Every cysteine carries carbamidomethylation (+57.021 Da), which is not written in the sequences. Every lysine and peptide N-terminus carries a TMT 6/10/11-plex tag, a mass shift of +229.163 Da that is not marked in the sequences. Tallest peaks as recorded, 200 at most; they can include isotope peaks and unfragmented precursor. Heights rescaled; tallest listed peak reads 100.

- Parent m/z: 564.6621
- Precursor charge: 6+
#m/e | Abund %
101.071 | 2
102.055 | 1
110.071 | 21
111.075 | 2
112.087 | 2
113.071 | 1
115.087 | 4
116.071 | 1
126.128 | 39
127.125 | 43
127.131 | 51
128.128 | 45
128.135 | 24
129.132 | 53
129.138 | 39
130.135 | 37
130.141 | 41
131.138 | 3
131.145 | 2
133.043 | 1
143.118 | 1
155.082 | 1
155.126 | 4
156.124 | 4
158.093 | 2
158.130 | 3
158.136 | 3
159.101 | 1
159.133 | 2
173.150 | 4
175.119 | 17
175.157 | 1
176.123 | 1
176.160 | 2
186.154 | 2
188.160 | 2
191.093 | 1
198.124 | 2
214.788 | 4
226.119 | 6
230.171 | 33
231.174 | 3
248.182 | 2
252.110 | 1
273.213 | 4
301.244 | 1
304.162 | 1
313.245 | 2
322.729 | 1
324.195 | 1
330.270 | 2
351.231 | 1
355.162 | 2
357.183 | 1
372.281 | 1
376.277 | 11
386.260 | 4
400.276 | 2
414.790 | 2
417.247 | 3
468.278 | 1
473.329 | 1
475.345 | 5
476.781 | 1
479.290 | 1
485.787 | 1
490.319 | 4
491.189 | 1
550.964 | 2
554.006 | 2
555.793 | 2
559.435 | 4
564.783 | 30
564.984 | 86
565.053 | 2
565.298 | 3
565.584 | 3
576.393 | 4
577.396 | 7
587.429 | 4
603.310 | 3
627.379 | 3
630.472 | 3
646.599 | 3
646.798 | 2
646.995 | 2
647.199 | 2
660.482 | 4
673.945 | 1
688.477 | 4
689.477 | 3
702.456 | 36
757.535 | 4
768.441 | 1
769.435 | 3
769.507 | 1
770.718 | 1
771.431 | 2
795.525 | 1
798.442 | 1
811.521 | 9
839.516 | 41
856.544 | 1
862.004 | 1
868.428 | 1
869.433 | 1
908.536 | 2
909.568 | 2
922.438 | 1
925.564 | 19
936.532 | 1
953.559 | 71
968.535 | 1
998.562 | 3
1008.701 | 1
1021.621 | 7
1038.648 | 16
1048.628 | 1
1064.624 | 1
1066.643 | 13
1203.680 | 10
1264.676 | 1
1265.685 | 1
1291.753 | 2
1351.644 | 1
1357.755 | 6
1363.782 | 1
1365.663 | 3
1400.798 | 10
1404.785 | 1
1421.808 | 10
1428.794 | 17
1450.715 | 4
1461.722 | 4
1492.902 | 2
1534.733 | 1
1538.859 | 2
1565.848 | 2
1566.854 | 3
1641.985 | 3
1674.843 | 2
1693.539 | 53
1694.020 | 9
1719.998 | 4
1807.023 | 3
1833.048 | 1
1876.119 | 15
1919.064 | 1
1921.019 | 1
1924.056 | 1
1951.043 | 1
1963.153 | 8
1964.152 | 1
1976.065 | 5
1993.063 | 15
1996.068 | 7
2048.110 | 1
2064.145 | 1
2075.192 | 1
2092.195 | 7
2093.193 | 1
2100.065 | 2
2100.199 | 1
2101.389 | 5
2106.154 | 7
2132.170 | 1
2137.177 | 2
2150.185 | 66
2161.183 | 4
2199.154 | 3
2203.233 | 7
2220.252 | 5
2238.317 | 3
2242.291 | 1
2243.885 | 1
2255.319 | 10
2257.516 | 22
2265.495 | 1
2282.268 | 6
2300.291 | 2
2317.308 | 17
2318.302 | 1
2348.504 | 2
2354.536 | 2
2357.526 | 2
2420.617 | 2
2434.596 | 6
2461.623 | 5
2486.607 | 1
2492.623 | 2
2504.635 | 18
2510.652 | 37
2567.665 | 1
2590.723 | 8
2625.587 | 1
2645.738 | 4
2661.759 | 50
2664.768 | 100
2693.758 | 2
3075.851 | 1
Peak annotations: y1 = 175.119, y2 = 304.162, y3 = 417.247, y5 = 603.310, y7 = 868.428, y10 = 1421.808, y12 = 1876.119, y13 = 1963.153, y14 = 2092.195, y15 = 2220.252, y16 = 2317.308, b1 = 587.429, b2 = 702.456, b3 = 839.516, b4 = 953.559, b5 = 1066.643, b7 = 1291.753, y1-NH3 = 158.093, y6-H2O^2+ = 357.183, y10-NH3 = 1404.785, y15-NH3 = 2203.233, y16-NH3 = 2300.291, b4-NH3 = 936.532, b4-H2O^2+ = 468.278, b5-H2O = 1048.628, a1 = 559.435, a3 = 811.521, a4 = 925.564, a5 = 1038.648, internal PQE = 355.162, internal PKPVK = 1008.701, Q immonium = 101.071, E immonium = 102.055, H immonium = 110.071, R-NH3 immonium = 112.087, whole tag = 230.171, reporter ion = 126.128, reporter ion = 127.125, reporter ion = 127.131, reporter ion = 128.128, reporter ion = 128.135, reporter ion = 129.132, reporter ion = 129.138, reporter ion = 130.135, reporter ion = 130.141, reporter ion = 131.138, reporter ion = 131.145, H immonium M+1 = 111.075, y1 M+1 = 176.123, whole tag M+1 = 231.174, y13 M+1 = 1964.152, y14 M+1 = 2093.193, y16 M+1 = 2318.302
Possible identities:
#1 KDHNIPQESPKPVKHQGELER	0.99
Mods: only the fixed ones | Cleavages seen: 15 of 20

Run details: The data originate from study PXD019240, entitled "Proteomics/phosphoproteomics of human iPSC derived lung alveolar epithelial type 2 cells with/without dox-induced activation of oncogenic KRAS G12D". Derived from Homo sapiens. Conditions of this sample: strain: iPSC line with NKX2-1 GFP and SFTPC tdTomato reporters; material: iPSC-derived alveolar epithelial type 2 cells; genotype: doxycycline-inducible KRAS G12D in AAVS1; extract: whole proteome; tmt mix: doxycycline vs vehicle. Enzymatic digestion was performed using trypsin. For these measurements the instrument was Q Exactive HF-X. Multiply charged fragments may be listed at their singly charged m/z, since the data were charge-deconvoluted.